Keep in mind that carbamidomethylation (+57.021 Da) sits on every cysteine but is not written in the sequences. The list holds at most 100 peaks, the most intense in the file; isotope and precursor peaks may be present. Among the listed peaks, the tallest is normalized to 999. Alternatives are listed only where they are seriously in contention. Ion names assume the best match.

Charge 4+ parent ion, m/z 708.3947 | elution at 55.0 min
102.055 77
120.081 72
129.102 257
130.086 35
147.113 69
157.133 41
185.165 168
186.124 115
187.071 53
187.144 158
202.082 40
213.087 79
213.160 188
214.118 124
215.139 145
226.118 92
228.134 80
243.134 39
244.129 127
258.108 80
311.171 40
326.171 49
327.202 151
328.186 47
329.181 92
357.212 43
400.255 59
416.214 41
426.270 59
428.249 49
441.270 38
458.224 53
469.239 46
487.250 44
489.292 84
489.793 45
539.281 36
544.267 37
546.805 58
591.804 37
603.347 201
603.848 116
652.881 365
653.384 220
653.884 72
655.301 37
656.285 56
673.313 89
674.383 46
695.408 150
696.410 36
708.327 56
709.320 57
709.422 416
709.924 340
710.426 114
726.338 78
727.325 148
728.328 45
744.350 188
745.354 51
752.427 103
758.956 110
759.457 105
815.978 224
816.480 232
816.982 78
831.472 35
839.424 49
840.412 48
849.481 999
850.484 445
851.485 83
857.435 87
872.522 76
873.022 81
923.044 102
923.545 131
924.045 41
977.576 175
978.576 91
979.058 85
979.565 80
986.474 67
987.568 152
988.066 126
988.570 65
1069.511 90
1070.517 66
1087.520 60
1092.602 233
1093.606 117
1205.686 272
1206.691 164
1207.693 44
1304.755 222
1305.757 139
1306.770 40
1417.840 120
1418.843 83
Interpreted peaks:
102.055  imm. E
129.102  y1-H2O
130.086  y1-NH3
147.113  y1
185.165  int. VI-CO
186.124  int. NV-CO
187.071  int. GE
187.144  a2
202.082  int. NS
213.160  int. VI
214.118  int. NV
215.139  b2
228.134  int. LN
243.134  int. IE
244.129  int. DK
258.108  int. AGE
311.171  b3-H2O
327.202  int. LNV
328.186  int. VLD
329.181  b3
357.212  int. LDK
400.255  y4
416.214  b4
426.270  int. NVIV
428.249  int. TLNV
441.270  int. IVLD
458.224  int. ETLN
469.239  b5-H2O
487.250  b5
489.292  y10 2+
489.793  y10 2+ isotope
544.267  b6
546.805  y11 2+
603.347  y12 2+
603.848  y12 2+ isotope
652.881  y13 2+
653.384  y13 2+ isotope
653.884  y13 2+ 2nd isotope
655.301  b7-H2O
656.285  b7-NH3
673.313  b7
695.408  y7
696.410  y7 isotope
726.338  b8-H2O
727.325  b8-NH3
728.328  b8-NH3 isotope
744.350  b8
745.354  b8 isotope
752.427  y8
758.956  y15 2+
759.457  y15 2+ isotope
815.978  y16 2+
816.480  y16 2+ isotope
816.982  y16 2+ 2nd isotope
831.472  y9-H2O
839.424  b9-H2O
840.412  b9-NH3
849.481  y9
850.484  y9 isotope
851.485  y9 2nd isotope
857.435  b9
872.522  y17 2+
873.022  y17 2+ isotope
923.044  y18 2+
923.545  y18 2+ isotope
924.045  y18 2+ 2nd isotope
977.576  y10
978.576  y10 isotope
979.058  y19-NH3 2+
979.565  y19-NH3 2+ isotope
986.474  b10
987.568  y19 2+
988.066  y19 2+ isotope
988.570  y19 2+ 2nd isotope
1069.511  b11-H2O
1070.517  b11-H2O isotope
1087.520  b11
1092.602  y11
1093.606  y11 isotope
1205.686  y12
1206.691  y12 isotope
1207.693  y12 2nd isotope
1304.755  y13
1305.757  y13 isotope
1306.770  y13 2nd isotope
1417.840  y14
1418.843  y14 isotope
Top candidate: LTNSAGEAIETLNVIVLDKPGPPTGPVK
Confidence in the match: high, 99%
Alternatives: nothing close
Formula: C126H212N32O41 | Matched intensity: 88% | Backbone bonds with an ion: 22 of 27 | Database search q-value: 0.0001 | Organism: Homo sapiens | Observed mass: 2829.550 Da

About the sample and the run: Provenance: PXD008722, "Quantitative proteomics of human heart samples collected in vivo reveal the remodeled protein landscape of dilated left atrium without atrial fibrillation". The sample was sourced from Homo sapiens. Protease for the digest: trypsin. Fragmentation was carried out by HCD, with Q Exactive as the instrument.